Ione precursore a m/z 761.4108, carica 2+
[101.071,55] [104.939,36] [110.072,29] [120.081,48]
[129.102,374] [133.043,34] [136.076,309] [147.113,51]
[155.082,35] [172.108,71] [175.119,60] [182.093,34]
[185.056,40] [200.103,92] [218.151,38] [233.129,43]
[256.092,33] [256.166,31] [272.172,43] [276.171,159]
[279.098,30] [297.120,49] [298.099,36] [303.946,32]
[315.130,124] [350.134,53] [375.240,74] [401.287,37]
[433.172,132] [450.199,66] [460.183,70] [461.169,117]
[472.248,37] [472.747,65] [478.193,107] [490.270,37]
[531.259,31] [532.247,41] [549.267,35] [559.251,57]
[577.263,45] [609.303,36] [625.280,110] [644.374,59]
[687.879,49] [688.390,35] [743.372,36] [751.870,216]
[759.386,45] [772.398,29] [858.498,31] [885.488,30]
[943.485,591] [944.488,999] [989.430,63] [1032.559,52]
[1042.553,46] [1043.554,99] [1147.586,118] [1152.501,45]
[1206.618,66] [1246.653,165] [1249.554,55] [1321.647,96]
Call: FKVDSSGEIVELAK
Reliability: 0.90
Not ruled out: none in contention
Mods: none | Theoretical neutral mass: 1520.8086 Da | Precursor mass error: -1.0 ppm | Backbone bonds with an ion: 7 of 13 | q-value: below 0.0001 | Taxon: Mus musculus | Observed mass: 1520.807 Da
Identified fragments: 120.08 (F immonium), 129.10 (y1-H2O), 147.11 (y1), 218.15 (y2), 276.17 (b2), 375.24 (b3), 490.27 (b4), 687.88 (y13++), 858.50 (y8), 1032.56 (y10), 1147.59 (y11), 1246.65 (y12)
Probably mixed in: QADYVPSDQDLLR [z=2] - 175.12 (y1), 200.10 (b2), 315.13 (b3), 401.29 (y3), 478.19 (b4), 577.26 (b5), 644.37 (y5), 943.49 (y8), 1042.55 (y9)

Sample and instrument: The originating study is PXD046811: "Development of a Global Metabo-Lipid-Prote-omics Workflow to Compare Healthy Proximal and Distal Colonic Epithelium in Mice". The sample was obtained from Mus musculus. Recorded for this sample: genotype: wild type; health: healthy. The proteins were cleaved with trypsin. Instrument: Q Exactive HF-X (fragmentation by HCD).